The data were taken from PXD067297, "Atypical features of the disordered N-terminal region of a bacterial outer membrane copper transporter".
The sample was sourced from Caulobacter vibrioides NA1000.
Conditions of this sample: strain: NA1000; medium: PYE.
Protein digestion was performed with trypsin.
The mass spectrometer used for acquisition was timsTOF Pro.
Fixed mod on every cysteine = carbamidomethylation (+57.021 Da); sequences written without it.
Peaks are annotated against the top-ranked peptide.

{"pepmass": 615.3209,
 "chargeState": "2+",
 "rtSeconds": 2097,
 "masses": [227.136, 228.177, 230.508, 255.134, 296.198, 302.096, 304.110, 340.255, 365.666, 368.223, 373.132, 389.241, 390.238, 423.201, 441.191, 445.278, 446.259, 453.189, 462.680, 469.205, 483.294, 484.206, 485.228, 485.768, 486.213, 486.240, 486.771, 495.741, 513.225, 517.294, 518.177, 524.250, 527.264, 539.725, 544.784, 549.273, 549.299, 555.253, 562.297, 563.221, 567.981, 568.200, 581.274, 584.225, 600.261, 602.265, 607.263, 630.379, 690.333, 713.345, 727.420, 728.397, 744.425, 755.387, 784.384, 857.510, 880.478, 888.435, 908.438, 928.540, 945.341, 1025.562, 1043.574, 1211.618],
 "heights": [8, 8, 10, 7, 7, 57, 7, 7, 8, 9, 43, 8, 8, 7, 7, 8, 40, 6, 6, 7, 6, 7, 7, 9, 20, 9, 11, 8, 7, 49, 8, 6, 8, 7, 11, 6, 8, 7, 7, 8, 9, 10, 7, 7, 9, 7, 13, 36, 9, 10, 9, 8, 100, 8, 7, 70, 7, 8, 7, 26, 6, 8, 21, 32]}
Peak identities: 302.10 [b3], 373.13 [b4], 389.24 [y3], 446.26 [y4], 486.21 [b5], 517.29 [y5], 549.30 [y11-NH3++], 600.26 [b6], 630.38 [y6], 713.35 [b7], 744.43 [y7], 784.38 [b8], 857.51 [y8], 928.54 [y9], 1025.56 [y10-H2O], 1043.57 [y10]
Assignment: DADALNLAGIEK - confident
PTMs: none | Error: -2.2 ppm | Intensity explained: 56% | Bond coverage: 8 of 11 | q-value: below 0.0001 | Taxon: Caulobacter vibrioides | Observed mass: 1228.627 Da